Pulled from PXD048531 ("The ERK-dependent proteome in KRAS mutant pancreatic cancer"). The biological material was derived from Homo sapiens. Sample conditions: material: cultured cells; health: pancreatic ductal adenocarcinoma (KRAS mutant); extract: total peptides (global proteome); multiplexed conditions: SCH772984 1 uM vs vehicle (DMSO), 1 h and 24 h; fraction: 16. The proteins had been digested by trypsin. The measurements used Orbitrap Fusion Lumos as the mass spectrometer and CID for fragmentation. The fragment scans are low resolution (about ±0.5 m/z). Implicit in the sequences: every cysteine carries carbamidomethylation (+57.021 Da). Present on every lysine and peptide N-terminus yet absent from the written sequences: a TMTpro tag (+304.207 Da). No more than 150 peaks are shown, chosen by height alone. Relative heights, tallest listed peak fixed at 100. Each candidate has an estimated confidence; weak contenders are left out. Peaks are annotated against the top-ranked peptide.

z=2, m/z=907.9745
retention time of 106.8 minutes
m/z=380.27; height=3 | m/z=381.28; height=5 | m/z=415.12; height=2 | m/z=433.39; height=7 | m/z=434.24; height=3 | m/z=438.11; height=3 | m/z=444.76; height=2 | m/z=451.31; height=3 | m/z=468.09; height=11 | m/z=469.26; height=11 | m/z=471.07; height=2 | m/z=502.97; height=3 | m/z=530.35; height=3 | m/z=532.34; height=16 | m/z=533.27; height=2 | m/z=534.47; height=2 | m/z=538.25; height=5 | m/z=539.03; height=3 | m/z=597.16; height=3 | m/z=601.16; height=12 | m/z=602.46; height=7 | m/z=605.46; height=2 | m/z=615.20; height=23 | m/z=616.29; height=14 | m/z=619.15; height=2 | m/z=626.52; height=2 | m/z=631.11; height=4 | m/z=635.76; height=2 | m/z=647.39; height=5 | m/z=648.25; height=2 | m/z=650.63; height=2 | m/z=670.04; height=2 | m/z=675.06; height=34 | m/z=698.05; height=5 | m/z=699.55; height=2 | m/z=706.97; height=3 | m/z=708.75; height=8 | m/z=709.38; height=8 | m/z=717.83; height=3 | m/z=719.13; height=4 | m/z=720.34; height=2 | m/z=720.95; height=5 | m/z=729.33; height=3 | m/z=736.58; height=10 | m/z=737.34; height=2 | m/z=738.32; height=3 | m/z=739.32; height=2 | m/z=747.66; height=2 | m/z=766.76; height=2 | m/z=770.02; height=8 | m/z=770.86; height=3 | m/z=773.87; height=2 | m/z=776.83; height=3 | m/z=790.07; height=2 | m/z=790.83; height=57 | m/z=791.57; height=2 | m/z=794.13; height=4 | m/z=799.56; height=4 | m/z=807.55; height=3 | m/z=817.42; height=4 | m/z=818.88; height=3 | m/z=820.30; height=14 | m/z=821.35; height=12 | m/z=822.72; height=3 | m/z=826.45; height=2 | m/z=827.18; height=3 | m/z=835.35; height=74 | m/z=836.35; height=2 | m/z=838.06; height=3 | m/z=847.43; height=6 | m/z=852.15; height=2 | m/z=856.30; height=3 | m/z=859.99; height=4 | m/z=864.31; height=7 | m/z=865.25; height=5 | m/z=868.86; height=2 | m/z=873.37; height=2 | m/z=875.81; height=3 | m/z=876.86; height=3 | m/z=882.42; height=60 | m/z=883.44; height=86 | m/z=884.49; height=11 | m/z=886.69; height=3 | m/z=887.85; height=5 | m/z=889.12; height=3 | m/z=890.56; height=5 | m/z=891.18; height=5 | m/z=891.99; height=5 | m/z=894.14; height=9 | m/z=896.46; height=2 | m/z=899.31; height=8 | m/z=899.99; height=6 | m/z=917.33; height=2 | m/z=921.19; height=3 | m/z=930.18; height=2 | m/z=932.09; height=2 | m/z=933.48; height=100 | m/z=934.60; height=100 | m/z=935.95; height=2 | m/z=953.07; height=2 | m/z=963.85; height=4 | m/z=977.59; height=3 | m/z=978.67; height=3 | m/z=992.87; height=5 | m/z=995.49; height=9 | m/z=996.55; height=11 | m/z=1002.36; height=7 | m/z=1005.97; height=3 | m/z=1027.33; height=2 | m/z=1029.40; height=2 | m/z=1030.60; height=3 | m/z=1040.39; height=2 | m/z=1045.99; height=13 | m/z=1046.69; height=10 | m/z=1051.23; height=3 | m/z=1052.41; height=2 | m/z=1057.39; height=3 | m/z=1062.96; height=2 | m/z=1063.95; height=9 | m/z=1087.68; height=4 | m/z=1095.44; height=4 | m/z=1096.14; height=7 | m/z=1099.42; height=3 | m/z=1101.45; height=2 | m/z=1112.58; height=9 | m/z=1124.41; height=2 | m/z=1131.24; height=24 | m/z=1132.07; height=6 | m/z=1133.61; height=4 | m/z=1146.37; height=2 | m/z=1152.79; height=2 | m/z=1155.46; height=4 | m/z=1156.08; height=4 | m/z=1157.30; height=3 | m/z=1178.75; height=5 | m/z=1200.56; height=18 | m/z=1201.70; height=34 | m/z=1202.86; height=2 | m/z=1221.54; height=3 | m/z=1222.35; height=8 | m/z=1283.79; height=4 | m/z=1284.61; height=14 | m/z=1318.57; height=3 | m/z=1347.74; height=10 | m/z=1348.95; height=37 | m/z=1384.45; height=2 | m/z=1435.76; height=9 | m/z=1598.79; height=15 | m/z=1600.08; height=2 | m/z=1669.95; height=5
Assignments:
| m/z | ion |
|---|---|
| 468.09 | y4 |
| 615.20 | y5 +F |
| 882.42 | y8 +PGL |
| 995.49 | y9 +L |
| 532.34 | b2 +QV |
| 820.30 | b4 +CQ |
| 933.48 | b5 +L |
| 1030.60 | b6 +P |
| 1200.56 | b8 +GL |
| 1347.74 | b9 +F |
| 597.16 | y5-H2O |
| 533.27 | b2 M+1 |
Likeliest peptide: QVCQLPGLFSYAQ - 0.99
Modifications: only the fixed ones | Measured neutral mass: 1813.934 Da | Order not shown by the fragments: Q1-V2, C3-Q4, G7-L8, S10-Q13